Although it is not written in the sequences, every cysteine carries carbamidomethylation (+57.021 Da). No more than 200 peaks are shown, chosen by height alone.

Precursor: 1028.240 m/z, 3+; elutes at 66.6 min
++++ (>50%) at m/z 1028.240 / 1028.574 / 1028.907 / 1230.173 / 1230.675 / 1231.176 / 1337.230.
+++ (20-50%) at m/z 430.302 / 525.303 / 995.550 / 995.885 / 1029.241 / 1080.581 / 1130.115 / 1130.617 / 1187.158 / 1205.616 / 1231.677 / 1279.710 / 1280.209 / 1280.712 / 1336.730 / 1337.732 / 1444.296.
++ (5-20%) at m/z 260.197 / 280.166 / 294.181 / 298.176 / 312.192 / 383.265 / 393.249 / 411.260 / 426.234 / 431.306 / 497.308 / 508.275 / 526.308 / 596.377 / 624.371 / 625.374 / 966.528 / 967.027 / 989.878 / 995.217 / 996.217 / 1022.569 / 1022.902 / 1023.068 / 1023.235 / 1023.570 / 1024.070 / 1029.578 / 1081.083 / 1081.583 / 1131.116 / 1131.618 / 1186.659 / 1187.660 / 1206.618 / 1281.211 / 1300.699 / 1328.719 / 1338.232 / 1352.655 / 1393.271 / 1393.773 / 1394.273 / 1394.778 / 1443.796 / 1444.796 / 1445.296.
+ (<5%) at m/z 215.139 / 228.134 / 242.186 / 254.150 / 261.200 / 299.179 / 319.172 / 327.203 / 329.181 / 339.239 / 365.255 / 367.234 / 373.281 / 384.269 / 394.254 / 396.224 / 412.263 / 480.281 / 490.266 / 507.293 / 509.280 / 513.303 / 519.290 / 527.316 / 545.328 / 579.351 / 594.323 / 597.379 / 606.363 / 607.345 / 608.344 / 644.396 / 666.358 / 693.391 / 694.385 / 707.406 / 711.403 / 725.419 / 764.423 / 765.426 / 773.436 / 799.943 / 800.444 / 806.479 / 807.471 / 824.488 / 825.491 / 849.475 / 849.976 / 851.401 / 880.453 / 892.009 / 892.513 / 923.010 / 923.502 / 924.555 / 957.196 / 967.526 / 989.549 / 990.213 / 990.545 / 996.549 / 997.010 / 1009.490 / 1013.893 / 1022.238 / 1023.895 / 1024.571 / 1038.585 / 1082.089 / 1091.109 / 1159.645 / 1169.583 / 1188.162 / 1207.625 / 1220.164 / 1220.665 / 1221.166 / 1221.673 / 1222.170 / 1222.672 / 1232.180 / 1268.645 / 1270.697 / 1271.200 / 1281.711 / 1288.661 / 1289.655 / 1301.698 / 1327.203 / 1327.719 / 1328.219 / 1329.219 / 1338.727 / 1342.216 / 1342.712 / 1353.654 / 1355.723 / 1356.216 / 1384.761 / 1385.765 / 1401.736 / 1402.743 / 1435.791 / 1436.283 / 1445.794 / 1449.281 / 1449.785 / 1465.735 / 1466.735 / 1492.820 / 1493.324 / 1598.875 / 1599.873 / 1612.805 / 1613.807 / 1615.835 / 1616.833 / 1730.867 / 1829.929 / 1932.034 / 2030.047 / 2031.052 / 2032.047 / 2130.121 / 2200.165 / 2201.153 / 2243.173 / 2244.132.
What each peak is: y2+ = 260.197 | y3+ = 373.281 | y4+ = 430.302 | y5+ = 545.328 | y6+ = 644.396 | y7+ = 773.436 | y12+ = 1300.699 | y14++ = 764.423 | y15+ = 1598.875 | y15++ = 799.943 | y16++ = 849.475 | y17++ = 923.010 | y18+ = 1932.034 | y18++ = 966.528 | y20++ = 1080.581 | y21++ = 1130.115 | y22++ = 1186.659 | y23++ = 1230.173 | y24++ = 1279.710 | y25++ = 1336.730 | y26++ = 1393.271 | y27++ = 1443.796 | y28+++ = 995.217 | b3+ = 298.176 | b4+ = 411.260 | b5+ = 525.303 | b6+ = 624.371 | b7+ = 711.403 | b8+ = 824.488 | b10+ = 1038.585 | b13+ = 1385.765 | b17++ = 892.009 | b21++ = 1091.109 | b23++ = 1220.164 | b25++ = 1327.203 | b26++ = 1355.723 | y2-H2O+ = 242.186 | y24-H2O++ = 1270.697 | y25-H2O++ = 1327.719 | y26-NH3++ = 1384.761 | b3-H2O+ = 280.166 | b4-H2O+ = 393.249 | b5-H2O+ = 507.293 | b5-NH3+ = 508.275 | b6-H2O+ = 606.363 | b6-NH3+ = 607.345 | b7-H2O+ = 693.391 | b8-H2O+ = 806.479 | a4+ = 383.265 | a5+ = 497.308 | a6+ = 596.377 | precursor-H2O+++ = 1022.238 | precursor-NH3+++ = 1022.569 | precursor+++ = 1028.240 | int. TI = 215.139 | int. IN = 228.134 | int. PTI-H2O = 294.181 | int. PTI = 312.192 | int. INV = 327.203 | int. TIN = 329.181 | int. PTIN = 426.234 | y2+ iso1 = 261.200 | b3+ iso1 = 299.179 | a4+ iso1 = 384.269 | b4-H2O+ iso1 = 394.254 | b4+ iso1 = 412.263 | y4+ iso1 = 431.306 | b5-NH3+ iso1 = 509.280 | b5+ iso1 = 526.308 | b5+ iso2 = 527.316 | a6+ iso1 = 597.379 | b6-NH3+ iso1 = 608.344 | b6+ iso1 = 625.374 | y15++ iso1 = 800.444 | b8+ iso1 = 825.491 | y16++ iso1 = 849.976 | b17++ iso1 = 892.513 | y18++ iso1 = 967.027 | y18++ iso2 = 967.526 | y28+++ iso1 = 995.550 | y28+++ iso2 = 995.885 | y28+++ iso3 = 996.217 | precursor-NH3+++ iso1 = 1022.902 | precursor-NH3+++ iso2 = 1023.235 | precursor-NH3+++ iso3 = 1023.570 | precursor+++ iso1 = 1028.574 | precursor+++ iso2 = 1028.907 | precursor+++ iso3 = 1029.241 | y20++ iso1 = 1081.083 | y20++ iso2 = 1081.583 | y20++ iso3 = 1082.089 | y21++ iso1 = 1130.617 | y21++ iso2 = 1131.116 | y21++ iso3 = 1131.618 | y22++ iso1 = 1187.158 | y22++ iso2 = 1187.660 | y22++ iso3 = 1188.162 | b23++ iso1 = 1220.665 | b23++ iso2 = 1221.166 | b23++ iso3 = 1221.673 | y23++ iso1 = 1230.675 | y23++ iso2 = 1231.176 | y23++ iso3 = 1231.677 | y24-H2O++ iso1 = 1271.200 | y24++ iso1 = 1280.209 | y24++ iso2 = 1280.712 | y24++ iso3 = 1281.211 | y12+ iso1 = 1301.698 | y25-H2O++ iso1 = 1328.219 | y25-H2O++ iso2 = 1328.719 | y25-H2O++ iso3 = 1329.219 | y25++ iso1 = 1337.230 | y25++ iso2 = 1337.732 | y25++ iso3 = 1338.232 | b26++ iso1 = 1356.216 | y26++ iso1 = 1393.773 | y26++ iso2 = 1394.273 | y26++ iso3 = 1394.778 | y27++ iso1 = 1444.296 | y27++ iso2 = 1444.796 | y27++ iso3 = 1445.296 | y15+ iso1 = 1599.873
Suggested sequence: VPTINVSLVDLSFVAARPTTVEEVN(deam)GILK
Conf.: 99%
PTMs: deamidation on N25 | Calculated monoisotopic mass: 3081.6962 Da | Explained intensity: 86%

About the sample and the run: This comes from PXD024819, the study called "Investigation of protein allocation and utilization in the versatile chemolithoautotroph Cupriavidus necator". The sample was taken from Cupriavidus necator H16. Sample details: strain: H16 (DSM 428); genome: GCA_000009285.2; material: whole cells; setting: chemostat steady state; medium: minimal medium, ammonium limitation (fructose carbon source); dilution rate: 0.20 per hour. Digestion: trypsin. Tandem mass spectra were obtained on Q Exactive HF by means of HCD fragmentation.